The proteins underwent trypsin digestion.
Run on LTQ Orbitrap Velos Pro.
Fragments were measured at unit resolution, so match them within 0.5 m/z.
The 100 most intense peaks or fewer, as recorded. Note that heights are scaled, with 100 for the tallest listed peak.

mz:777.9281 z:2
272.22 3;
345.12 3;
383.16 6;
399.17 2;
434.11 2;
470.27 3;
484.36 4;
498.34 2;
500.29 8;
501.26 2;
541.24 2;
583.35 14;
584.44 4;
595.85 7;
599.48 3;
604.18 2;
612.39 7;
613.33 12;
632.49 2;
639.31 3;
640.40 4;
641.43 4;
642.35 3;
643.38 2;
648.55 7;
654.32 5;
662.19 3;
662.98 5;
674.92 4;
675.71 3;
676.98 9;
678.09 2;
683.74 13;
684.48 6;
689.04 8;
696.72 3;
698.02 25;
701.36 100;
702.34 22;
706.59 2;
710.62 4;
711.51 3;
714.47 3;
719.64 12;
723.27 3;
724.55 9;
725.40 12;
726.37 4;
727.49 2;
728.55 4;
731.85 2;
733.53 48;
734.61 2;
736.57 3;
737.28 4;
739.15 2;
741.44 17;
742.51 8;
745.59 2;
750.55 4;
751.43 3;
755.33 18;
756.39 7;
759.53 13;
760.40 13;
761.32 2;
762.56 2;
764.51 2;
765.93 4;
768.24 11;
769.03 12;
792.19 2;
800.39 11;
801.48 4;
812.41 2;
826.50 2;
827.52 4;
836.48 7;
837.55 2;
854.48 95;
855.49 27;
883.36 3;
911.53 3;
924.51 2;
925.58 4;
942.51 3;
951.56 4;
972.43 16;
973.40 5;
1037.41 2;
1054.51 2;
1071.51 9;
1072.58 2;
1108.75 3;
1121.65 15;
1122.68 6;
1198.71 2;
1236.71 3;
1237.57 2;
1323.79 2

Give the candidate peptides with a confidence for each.
- IKEIVGDVPGIDSAAA: 0.99

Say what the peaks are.
434.11 = y5, 604.18 = y7, 701.36 = y8, 800.39 = y9, 972.43 = y11, 1071.51 = y12, 484.36 = b4, 583.35 = b5, 640.40 = b6, 755.33 = b7, 854.48 = b8, 951.56 = b9, 1121.65 = b11, 1236.71 = b12, 1323.79 = b13, 698.02 = b14 2+, 733.53 = b15 2+, 836.48 = b8-H2O, 612.39 = a6, 826.50 = a8, 769.03 = parent-H2O 2+, 584.44 = b5 M+1, 702.34 = y8 M+1, 756.39 = b7 M+1, 801.48 = y9 M+1, 855.49 = b8 M+1, 973.40 = y11 M+1, 1072.58 = y12 M+1, 1122.68 = b11 M+1, 1237.57 = b12 M+1

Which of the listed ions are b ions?
b4, b5, b6, b7, b8, b9, b11, b12, b13, b14 and b15.

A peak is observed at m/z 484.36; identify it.
m/z 484.36, ion b4, the first 4 residues (IKEI), charge 1+.